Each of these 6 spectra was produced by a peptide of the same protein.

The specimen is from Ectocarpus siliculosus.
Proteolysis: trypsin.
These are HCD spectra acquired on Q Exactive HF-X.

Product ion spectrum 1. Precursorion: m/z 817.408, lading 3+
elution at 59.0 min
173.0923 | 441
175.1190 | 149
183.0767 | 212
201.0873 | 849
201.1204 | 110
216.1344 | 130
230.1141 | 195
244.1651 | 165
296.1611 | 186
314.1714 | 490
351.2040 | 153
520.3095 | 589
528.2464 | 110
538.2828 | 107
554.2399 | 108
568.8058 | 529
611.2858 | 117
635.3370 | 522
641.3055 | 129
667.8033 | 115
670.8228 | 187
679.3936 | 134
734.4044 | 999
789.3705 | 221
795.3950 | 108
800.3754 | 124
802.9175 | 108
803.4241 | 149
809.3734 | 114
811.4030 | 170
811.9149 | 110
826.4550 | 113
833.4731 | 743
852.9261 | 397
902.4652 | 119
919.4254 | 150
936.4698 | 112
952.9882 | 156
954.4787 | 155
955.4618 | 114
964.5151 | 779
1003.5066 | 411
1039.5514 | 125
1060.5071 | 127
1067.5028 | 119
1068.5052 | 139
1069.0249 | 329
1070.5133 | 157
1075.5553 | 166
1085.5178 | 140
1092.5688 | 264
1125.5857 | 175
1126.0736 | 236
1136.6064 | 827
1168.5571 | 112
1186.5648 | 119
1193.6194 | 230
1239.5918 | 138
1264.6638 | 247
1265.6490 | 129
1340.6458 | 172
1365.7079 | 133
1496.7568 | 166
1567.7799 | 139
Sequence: EALMTTVHAMTATQMVVDGTSKK
ID confidence: confident
Fragment annotation: {"520.3095": "y5+", "635.3370": "y6+", "734.4044": "y7+", "833.4731": "y8+", "964.5151": "y9+", "1092.5688": "y10+", "1193.6194": "y11+", "1264.6638": "y12+", "1365.7079": "y13+", "1496.7568": "y14+", "1567.7799": "y15+", "852.9261": "y16++", "902.4652": "y17++", "952.9882": "y18++", "1003.5066": "y19++", "1069.0249": "y20++", "1125.5857": "y21++", "201.0873": "b2+", "314.1714": "b3+", "954.4787": "b9+", "1085.5178": "b10+", "1186.5648": "b11+", "809.3734": "b15++", "1075.5553": "y10-NH3+", "538.2828": "y10-NH3++", "1060.5071": "y20-NH3++", "183.0767": "b2-H2O+", "296.1611": "b3-H2O+", "528.2464": "b5-H2O+", "936.4698": "b9-H2O+", "1067.5028": "b10-H2O+", "1168.5571": "b11-H2O+", "1239.5918": "b12-H2O+", "1340.6458": "b13-H2O+", "670.8228": "b13-H2O++", "800.3754": "b15-H2O++", "173.0923": "a2+", "811.4030": "p-H2O+++", "216.1344": "internal-SK", "230.1141": "internal-TQ", "1068.5052": "b10-H2O+ isotope"}

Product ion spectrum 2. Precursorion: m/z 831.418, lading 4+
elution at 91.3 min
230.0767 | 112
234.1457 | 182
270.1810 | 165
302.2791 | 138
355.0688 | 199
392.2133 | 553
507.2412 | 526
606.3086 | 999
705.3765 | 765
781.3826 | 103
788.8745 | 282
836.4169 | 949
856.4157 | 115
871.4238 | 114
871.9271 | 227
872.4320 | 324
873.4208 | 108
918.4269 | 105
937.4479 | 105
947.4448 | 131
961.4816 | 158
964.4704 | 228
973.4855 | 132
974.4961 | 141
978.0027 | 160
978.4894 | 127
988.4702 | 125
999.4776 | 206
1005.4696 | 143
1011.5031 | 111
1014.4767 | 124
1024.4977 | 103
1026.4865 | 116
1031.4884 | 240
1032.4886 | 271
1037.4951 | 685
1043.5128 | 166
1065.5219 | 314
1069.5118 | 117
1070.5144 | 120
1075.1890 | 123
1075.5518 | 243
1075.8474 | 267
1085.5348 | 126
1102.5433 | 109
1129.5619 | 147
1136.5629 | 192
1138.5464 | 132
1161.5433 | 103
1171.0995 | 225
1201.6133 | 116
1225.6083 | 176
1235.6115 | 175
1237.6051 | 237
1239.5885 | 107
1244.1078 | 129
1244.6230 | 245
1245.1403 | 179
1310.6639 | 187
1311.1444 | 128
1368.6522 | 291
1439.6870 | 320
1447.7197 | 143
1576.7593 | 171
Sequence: VINDNFGIKEALMTTVHAMTATQMVVDGTSK
ID confidence: confident
Fragment annotation: {"234.1457": "y2+", "392.2133": "y4+", "507.2412": "y5+", "606.3086": "y6+", "705.3765": "y7+", "836.4169": "y8+", "964.4704": "y9+", "1065.5219": "y10+", "1136.5629": "y11+", "1237.6051": "y12+", "1368.6522": "y13+", "1439.6870": "y14+", "1576.7593": "y15+", "788.8745": "y15++", "1161.5433": "y22++", "1225.6083": "y23++", "1310.6639": "y25++", "999.4776": "y28+++", "1037.4951": "y29+++", "1075.1890": "y30+++", "1201.6133": "b11+", "978.0027": "b18++", "1043.5128": "b19++", "1129.5619": "b21++", "1244.1078": "b23++", "873.4208": "b24+++", "947.4448": "y9-NH3+", "856.4157": "b8-NH3+", "1085.5348": "b20-NH3++", "1171.0995": "b22-H2O++", "1235.6115": "b23-NH3++", "230.0767": "internal-ND"}

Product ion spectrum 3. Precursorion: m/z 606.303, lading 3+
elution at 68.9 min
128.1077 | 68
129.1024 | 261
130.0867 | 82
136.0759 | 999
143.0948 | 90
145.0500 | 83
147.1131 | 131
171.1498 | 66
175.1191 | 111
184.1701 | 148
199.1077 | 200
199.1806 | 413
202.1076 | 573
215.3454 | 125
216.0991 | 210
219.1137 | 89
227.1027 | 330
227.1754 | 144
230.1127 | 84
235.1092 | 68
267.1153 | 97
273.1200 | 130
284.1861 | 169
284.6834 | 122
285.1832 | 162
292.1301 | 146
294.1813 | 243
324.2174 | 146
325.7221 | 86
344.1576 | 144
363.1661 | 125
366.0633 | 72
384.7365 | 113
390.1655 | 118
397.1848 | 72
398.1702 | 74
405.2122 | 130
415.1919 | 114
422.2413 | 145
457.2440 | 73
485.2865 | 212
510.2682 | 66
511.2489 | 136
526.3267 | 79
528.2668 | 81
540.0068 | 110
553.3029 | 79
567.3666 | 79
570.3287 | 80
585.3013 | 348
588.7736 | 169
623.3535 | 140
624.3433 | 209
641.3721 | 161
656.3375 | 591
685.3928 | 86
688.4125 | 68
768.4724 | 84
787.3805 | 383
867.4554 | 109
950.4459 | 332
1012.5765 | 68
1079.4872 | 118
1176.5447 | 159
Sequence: LINTGAAPEYMAYQFK
ID confidence: confident
Fragment annotation: {"147.1131": "y1+", "294.1813": "y2+", "422.2413": "y3+", "585.3013": "y4+", "656.3375": "y5+", "787.3805": "y6+", "950.4459": "y7+", "1079.4872": "y8+", "1176.5447": "y9+", "588.7736": "y9++", "227.1754": "b2+", "570.3287": "b6+", "867.4554": "b9+", "129.1024": "y1-H2O+", "130.0867": "y1-NH3+", "405.2122": "y3-NH3+", "553.3029": "b6-NH3+", "623.3535": "b7-H2O+", "624.3433": "b7-NH3+", "199.1806": "a2+", "199.1077": "internal-PE-CO", "216.0991": "internal-NT", "227.1027": "internal-PE", "230.1127": "internal-TGA", "235.1092": "internal-AY", "273.1200": "internal-NTG", "292.1301": "internal-YQ", "344.1576": "internal-NTGA", "363.1661": "internal-AYQ", "390.1655": "internal-PEY", "136.0759": "imm(Y)"}

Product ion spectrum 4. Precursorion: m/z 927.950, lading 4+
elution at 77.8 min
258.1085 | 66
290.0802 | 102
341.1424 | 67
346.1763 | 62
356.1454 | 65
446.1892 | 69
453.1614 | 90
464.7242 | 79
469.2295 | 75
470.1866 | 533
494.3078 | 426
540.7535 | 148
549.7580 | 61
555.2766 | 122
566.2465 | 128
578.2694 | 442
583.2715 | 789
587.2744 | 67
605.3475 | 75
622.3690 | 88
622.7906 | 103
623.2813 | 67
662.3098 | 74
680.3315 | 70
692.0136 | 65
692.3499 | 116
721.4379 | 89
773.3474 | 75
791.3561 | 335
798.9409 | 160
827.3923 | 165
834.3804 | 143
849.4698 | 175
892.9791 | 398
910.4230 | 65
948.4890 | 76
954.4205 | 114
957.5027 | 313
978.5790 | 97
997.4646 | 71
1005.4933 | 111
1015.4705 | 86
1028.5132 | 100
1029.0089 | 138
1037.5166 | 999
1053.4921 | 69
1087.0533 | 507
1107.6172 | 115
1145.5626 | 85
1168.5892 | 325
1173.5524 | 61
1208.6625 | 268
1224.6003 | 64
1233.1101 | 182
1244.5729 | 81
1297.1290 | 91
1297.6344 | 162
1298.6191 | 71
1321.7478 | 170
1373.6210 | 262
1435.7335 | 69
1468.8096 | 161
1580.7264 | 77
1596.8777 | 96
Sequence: NPEEIPFTSTGAEYVC(+57.02)ESTGAFLTEEKVQPHLK
ID confidence: confident
Fragment annotation: {"494.3078": "y4+", "622.3690": "y5+", "721.4379": "y6+", "978.5790": "y8+", "1107.6172": "y9+", "1208.6625": "y10+", "1321.7478": "y11+", "1468.8096": "y12+", "1596.8777": "y14+", "798.9409": "y14++", "849.4698": "y15++", "892.9791": "y16++", "957.5027": "y17++", "1037.5166": "y18++", "692.0136": "y18+++", "1087.0533": "y19++", "1168.5892": "y20++", "1233.1101": "y21++", "1297.1290": "y23++", "341.1424": "b3+", "470.1866": "b4+", "583.2715": "b5+", "680.3315": "b6+", "827.3923": "b7+", "1015.4705": "b9+", "1173.5524": "b11+", "1244.5729": "b12+", "1373.6210": "b13+", "605.3475": "y5-NH3+", "948.4890": "y17-H2O++", "1028.5132": "y18-H2O++", "1029.0089": "y18-NH3++", "1224.6003": "y21-NH3++", "453.1614": "b4-NH3+", "566.2465": "b5-NH3+", "662.3098": "b6-H2O+", "910.4230": "b8-H2O+", "997.4646": "b9-H2O+", "555.2766": "a5+", "258.1085": "internal-GAE", "290.0802": "internal-C(+57.02)E", "346.1763": "internal-PFT", "356.1454": "internal-PEE", "469.2295": "internal-PEEI", "692.3499": "y18+++ isotope", "1297.6344": "y23++ isotope"}

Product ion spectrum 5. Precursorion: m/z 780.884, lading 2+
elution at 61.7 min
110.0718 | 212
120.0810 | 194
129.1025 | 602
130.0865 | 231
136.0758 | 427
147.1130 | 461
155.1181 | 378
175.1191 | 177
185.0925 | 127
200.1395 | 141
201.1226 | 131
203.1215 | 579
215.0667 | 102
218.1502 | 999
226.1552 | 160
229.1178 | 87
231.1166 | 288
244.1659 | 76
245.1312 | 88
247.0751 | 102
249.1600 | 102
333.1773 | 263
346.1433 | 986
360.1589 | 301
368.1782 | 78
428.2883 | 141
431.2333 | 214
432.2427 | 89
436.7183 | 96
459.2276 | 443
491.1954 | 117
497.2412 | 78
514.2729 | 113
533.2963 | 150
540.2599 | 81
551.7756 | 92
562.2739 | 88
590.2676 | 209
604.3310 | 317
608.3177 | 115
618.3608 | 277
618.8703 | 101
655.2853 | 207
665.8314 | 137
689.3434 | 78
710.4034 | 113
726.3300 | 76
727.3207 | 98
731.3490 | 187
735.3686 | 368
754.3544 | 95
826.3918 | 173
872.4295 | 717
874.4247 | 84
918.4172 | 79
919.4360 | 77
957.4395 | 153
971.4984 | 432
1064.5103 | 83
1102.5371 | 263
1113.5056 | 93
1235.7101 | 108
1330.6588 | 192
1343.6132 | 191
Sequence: VMDLMVHMATVDAK
ID confidence: confident
Fragment annotation: {"147.1130": "y1+", "218.1502": "y2+", "333.1773": "y3+", "432.2427": "y4+", "533.2963": "y5+", "604.3310": "y6+", "735.3686": "y7+", "872.4295": "y8+", "436.7183": "y8++", "971.4984": "y9+", "1102.5371": "y10+", "551.7756": "y10++", "608.3177": "y11++", "1330.6588": "y12+", "665.8314": "y12++", "731.3490": "y13++", "231.1166": "b2+", "346.1433": "b3+", "459.2276": "b4+", "590.2676": "b5+", "689.3434": "b6+", "826.3918": "b7+", "957.4395": "b8+", "1343.6132": "b12+", "129.1025": "y1-H2O+", "130.0865": "y1-NH3+", "200.1395": "y2-H2O+", "201.1226": "y2-NH3+", "203.1215": "a2+", "431.2333": "a4+", "562.2739": "a5+", "229.1178": "internal-DL", "245.1312": "internal-LM", "247.0751": "internal-MD", "360.1589": "internal-MDL", "368.1782": "internal-MVH", "110.0718": "imm(H)"}

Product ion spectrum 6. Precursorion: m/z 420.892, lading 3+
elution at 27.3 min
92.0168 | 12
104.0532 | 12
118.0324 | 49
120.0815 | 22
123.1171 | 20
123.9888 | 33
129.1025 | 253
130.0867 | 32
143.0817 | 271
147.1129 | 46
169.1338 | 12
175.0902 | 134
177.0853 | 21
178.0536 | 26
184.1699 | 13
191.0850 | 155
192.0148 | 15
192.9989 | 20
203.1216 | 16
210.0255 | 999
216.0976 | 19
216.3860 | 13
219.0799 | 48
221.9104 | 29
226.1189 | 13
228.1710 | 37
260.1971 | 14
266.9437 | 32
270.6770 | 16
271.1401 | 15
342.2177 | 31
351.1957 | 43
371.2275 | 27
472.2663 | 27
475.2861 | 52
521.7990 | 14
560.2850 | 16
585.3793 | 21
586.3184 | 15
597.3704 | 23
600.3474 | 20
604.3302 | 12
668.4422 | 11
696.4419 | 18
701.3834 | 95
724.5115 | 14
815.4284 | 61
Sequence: SMVKNPETNLK
ID confidence: confident
Fragment annotation: {"147.1129": "y1+", "260.1971": "y2+", "475.2861": "y4+", "604.3302": "y5+", "701.3834": "y6+", "351.1957": "y6++", "815.4284": "y7+", "472.2663": "y8++", "521.7990": "y9++", "219.0799": "b2+", "560.2850": "b5+", "129.1025": "y1-H2O+", "130.0867": "y1-NH3+", "586.3184": "y5-H2O+", "191.0850": "a2+", "104.0532": "imm(M)"}

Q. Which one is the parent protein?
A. Glyceraldehyde-3-phosphate dehydrogenase (GAP, D7FSU9).

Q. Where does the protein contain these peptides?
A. SMVKNPETNLK (63-73), LINTGAAPEYMAYQFK (74-89), NPEEIPFTSTGAEYVCESTGAFLTEEKVQPHLK (122-154), VINDNFGIKEALMTTVHAMTATQMVVDGTSK (205-235), EALMTTVHAMTATQMVVDGTSKK (214-236), VMDLMVHMATVDAK (367-380).

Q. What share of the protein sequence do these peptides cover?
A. They cover 106 of 385 residues (28%).